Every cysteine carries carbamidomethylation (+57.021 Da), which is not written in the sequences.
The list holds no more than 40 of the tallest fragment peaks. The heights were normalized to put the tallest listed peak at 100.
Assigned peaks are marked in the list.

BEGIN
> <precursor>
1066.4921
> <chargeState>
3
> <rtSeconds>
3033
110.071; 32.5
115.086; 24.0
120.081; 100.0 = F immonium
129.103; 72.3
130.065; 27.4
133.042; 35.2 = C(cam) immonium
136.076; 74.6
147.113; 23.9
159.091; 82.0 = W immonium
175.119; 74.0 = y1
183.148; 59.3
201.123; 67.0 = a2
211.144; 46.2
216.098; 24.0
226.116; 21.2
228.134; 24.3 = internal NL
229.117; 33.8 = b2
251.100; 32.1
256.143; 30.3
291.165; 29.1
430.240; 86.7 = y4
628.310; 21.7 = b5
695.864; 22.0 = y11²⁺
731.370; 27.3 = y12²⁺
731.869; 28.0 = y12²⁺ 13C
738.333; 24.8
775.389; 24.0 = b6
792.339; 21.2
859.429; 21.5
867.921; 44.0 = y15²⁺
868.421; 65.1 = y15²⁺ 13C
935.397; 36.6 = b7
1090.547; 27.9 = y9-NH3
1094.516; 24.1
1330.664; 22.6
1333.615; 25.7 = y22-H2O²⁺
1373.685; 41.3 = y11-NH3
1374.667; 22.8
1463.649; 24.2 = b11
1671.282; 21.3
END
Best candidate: DLRENFCWNLDGSEAPWCFTLRPGTR - 0.90
Precursor mass error: -2.0 ppm
Observed mass: 3196.454 Da
Residues the ladder does not order: D1-L2, R3-N5, W8-D11, G12-E14, P16-R22, P23-T25

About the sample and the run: Sample conditions: run type: standard. Note that fragmentation was by HCD. No biological sample was used; the peptides were synthesised.